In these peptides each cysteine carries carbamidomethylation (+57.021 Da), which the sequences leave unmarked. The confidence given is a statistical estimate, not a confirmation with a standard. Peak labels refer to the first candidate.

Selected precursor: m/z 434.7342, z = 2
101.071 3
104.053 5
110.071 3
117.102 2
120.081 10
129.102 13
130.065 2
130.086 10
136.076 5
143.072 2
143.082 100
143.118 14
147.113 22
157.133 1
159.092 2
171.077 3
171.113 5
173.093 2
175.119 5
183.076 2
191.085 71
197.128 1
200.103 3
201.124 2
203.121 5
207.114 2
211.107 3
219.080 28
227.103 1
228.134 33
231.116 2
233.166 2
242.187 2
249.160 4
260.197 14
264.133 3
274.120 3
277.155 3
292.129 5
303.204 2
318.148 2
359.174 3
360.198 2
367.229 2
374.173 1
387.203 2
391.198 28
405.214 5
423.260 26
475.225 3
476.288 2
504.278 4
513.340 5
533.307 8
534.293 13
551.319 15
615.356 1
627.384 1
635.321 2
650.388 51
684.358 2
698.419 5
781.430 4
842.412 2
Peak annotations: 191.085 (a2) | 650.388 (y5) | 228.134 (int. VQ) | 219.080 (b2) | 391.198 (int. VQY) | 423.260 (y3) | 147.113 (y1) | 551.319 (y4) | 260.197 (y2) | 534.293 (y4-NH3) | 129.102 (y1-H2O) | 130.086 (y1-NH3) | 533.307 (y4-H2O) | 203.121 (int. MV-CO) | 136.076 (Y immonium) | 104.053 (M immonium) | 292.129 (int. QY) | 405.214 (int. QYL) | 249.160 (int. YL-CO) | 504.278 (int. VQYL) | 781.430 (y6) | 359.174 (int. MVQ) | 101.071 (Q immonium) | 277.155 (int. YL) | 264.133 (int. QY-CO) | 242.187 (y2-H2O) | 318.148 (b3) | 231.116 (int. MV)
Ranking:
1) SMVQYLK (very strong)
Modifications: none
Formula: C39H65N9O11S
Share of listed intensity explained: 66%
Bond coverage: 6 of 6
Protein match: Isoamyl acetate-hydrolyzing esterase 1 homolog (IAH1, Q2TAA2)
Protein positions: 113-119
Organism: Homo sapiens

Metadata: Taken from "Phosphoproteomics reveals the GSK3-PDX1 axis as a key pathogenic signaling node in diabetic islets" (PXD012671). Species in the dataset: Homo sapiens and Mus musculus. The sample: material: pancreatic islets. Digestion enzyme: trypsin. The measurements used Q Exactive as the mass spectrometer and HCD for fragmentation.